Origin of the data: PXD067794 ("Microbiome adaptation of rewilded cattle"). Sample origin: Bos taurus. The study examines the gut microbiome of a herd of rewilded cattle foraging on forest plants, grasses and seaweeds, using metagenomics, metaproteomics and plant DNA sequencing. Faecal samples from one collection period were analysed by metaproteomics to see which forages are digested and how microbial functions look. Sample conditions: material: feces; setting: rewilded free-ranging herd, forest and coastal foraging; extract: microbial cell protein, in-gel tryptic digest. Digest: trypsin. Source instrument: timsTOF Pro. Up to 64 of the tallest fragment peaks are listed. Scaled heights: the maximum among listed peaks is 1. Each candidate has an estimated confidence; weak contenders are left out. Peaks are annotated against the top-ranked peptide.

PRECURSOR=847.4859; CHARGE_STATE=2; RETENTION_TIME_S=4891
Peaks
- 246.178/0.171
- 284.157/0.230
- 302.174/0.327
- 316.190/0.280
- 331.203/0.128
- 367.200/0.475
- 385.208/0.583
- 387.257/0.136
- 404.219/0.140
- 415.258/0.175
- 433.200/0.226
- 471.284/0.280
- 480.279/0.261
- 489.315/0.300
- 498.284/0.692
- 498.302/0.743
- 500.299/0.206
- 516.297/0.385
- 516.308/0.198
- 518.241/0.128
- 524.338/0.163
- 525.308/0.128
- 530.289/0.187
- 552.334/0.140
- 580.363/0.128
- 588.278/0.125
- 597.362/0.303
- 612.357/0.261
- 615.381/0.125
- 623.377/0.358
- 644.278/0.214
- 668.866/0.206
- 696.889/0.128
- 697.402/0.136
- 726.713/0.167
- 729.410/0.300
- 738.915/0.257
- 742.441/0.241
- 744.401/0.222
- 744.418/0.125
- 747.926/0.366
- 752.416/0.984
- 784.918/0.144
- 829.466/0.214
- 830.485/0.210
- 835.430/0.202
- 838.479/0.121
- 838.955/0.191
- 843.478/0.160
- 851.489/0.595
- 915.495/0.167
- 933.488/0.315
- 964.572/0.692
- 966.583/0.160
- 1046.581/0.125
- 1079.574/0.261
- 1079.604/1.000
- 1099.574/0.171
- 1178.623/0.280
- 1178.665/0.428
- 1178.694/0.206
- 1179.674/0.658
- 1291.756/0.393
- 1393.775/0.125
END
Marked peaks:
246.18  y2+ +VK
623.38  y5+ +TYI
752.42  y6+ +E
851.49  y7+ +V
964.57  y8+ +L
1079.60  y9+ +N[Deamidated]
1178.67  y10+ +V
1291.76  y11+ +L
696.89  y12++ +T
302.17  b3+ +TVT
516.31  b5+ +TL
615.38  b6+ +V
843.48  b8+ +N[Deamidated]L
738.92  y13-NH3++
284.16  b3-H2O+
385.21  b4-H2O+
498.28  b5-H2O+
597.36  b6-H2O+
838.48  parent-H2O++
838.96  parent-NH3++
415.26  internal VTTL
ID: TVTTLVN[Deamidated]LVETYIVK
Confidence: 99%
Other possibilities: n/a
Mods: deamidation on N7
Formula: C78H132N16O25
Monoisotopic mass: 1692.9550 Da
Mass error: +1.4 ppm
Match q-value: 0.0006
Protein: BPI fold containing family A, member 2C (BSP30C, Q0PH99)
Location: 202-216
Precursor neutral mass: 1692.957 Da
Stretches of unproven order: T1-T3, T11-I13, V14-K15